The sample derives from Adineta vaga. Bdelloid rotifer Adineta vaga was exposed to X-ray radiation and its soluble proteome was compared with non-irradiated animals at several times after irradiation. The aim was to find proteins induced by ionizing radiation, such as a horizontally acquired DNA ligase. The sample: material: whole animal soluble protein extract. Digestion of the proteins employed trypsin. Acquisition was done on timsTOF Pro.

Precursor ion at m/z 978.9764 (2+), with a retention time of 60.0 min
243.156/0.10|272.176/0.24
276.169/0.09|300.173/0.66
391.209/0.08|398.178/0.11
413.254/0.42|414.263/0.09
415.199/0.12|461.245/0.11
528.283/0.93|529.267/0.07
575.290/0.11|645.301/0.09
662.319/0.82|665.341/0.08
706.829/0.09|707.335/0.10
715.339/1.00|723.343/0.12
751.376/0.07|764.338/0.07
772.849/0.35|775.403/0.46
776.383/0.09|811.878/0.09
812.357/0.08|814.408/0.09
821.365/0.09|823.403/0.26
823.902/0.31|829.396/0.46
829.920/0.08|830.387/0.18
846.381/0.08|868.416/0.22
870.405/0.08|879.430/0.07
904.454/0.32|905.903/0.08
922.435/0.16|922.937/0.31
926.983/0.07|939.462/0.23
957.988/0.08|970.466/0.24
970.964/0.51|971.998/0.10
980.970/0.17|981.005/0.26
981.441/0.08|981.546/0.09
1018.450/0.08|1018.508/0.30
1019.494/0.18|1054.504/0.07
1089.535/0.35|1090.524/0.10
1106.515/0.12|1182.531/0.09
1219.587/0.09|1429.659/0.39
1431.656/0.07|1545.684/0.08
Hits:
1) IWLDPNEANEISNANTR [very strong, 99%]
Elemental formula: C83H129N25O30; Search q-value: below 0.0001; Protein: Ribosomal protein L19 (EDS130_LOCUS11312, A0A814BMH3); Measured neutral mass: 1955.938 Da; Residues whose order the peaks leave open: P5-E7, A14-N15, T16-R17
Annotation: 272.176 a2 | 276.169 y2 | 300.173 b2 | 413.254 b3 | 415.199 int WLD | 461.245 y4 | 528.283 b4 | 575.290 y5 | 645.301 y6-NH3 | 662.319 y6 | 706.829 y13-NH3++ | 707.335 y13-NH3++ isotope | 715.339 y13++ | 764.338 y14-NH3++ | 772.849 y14++ | 775.403 y7 | 829.396 y15++ | 868.416 b7 | 904.454 y8 | 922.435 y16++ | 922.937 y16++ isotope | 939.462 b8 | 970.466 p-NH3++ | 970.964 p-NH3++ isotope | 1018.508 y9 | 1089.535 y10 | 1182.531 b10 | 1429.659 y13